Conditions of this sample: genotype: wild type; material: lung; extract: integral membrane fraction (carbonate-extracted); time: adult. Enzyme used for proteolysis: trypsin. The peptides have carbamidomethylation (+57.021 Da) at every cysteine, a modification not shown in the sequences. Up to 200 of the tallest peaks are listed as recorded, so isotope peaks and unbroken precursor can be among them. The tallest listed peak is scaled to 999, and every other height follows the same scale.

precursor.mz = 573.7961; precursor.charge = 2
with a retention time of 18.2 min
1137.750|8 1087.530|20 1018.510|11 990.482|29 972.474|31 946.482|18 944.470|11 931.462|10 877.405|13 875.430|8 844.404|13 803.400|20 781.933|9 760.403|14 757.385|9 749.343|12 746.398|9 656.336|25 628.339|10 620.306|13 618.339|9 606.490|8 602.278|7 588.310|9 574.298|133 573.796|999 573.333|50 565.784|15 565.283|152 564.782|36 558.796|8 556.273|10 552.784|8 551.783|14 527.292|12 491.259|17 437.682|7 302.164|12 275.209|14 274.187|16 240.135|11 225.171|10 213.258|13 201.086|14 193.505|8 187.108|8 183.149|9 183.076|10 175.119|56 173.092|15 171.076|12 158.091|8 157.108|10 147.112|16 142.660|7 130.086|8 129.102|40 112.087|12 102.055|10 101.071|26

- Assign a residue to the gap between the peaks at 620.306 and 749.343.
  A gap of 129.037 fits glutamate (E), residue mass 129.043.

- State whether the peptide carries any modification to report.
  No reportable modification.

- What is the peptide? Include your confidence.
    RLQEETSQR (99%)

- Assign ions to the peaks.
  p 2+	573.796
p-NH3 2+	565.283
p 2+ iso1	574.298
y_1	175.119
p-H2O 2+	564.782
b_8	972.474
y_8	990.482
Q immonium	101.071
b_5	656.336
y_4	491.259
p-NH3 2+ iso1	565.784
y_7	877.405
b_7	844.404
y_5	620.306
y_6	749.343
b_4	527.292
R-NH3 immonium	112.087
E immonium	102.055
a_5	628.339
y_1-H2O	157.108
b_6	757.385
y_1-NH3	158.091

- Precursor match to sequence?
  The theoretical value, m/z 573.7967, yields a relative error of -1.1 ppm.

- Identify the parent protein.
  Pleckstrin homology-like domain family B member 2 (Phldb2, Q8K1N2), residues 1076 to 1084.